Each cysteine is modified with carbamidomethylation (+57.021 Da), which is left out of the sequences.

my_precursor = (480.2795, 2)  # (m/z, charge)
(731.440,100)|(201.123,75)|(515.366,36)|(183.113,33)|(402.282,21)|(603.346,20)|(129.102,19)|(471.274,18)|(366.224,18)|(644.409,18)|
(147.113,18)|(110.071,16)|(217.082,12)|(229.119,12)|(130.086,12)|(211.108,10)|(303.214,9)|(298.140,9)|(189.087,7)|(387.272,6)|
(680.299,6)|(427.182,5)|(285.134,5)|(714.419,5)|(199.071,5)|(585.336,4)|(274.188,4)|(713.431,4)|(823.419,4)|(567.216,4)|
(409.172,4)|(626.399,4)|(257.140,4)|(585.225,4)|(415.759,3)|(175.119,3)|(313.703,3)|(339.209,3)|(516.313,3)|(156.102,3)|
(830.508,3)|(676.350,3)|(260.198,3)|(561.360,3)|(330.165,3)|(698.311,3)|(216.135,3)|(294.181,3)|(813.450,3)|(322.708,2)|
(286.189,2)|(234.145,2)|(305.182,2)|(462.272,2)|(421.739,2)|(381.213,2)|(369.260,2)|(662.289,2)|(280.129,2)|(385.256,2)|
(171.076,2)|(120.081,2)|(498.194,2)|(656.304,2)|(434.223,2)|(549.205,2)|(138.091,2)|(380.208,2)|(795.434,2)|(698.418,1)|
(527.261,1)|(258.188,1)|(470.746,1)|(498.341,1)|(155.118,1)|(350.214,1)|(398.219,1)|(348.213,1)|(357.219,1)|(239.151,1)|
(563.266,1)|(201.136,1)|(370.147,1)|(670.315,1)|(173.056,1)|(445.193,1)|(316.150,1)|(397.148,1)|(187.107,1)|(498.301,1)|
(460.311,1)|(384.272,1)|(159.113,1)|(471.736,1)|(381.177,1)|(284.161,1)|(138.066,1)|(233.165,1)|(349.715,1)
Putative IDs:
- EVSEIVRK (99%)
PTMs: none
Molecular formula: C41H74N12O14
Calculated monoisotopic mass: 958.5447 Da
Precursor error: -0.3 ppm
Bonds covered: 7 of 7
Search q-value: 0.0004
Labelled peaks: y1 (147.113), y2 (303.214), y3 (402.282), y4 (515.366), y4^2 (258.188), y5 (644.409), y5^2 (322.708), y6 (731.440), y6^2 (366.224), y7 (830.508), y7^2 (415.759), b2 (229.119), b3 (316.150), b4 (445.193), b7 (813.450), y1-H2O (129.102), y1-NH3 (130.086), y2-NH3 (286.189), y3-H2O (384.272), y3-NH3 (385.256), y4-NH3 (498.341), y5-H2O (626.399), y5-H2O^2 (313.703), y6-H2O (713.431), y6-NH3 (714.419), y6-H2O^2 (357.219), b2-H2O (211.108), b3-H2O (298.140), b4-H2O (427.182), b7-H2O (795.434), b7-H2O^2 (398.219), a2 (201.123), parent-H2O^2 (471.274), int VS-CO (159.113), int VS (187.107), int SE-CO (189.087), int SE-H2O (199.071), int SE (217.082), int SEI (330.165), int IVR (369.260), int EIVR (498.301)

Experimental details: Enzymatic digestion was performed using trypsin. MS instrument: Orbitrap Exploris 480 | fragmentation: HCD.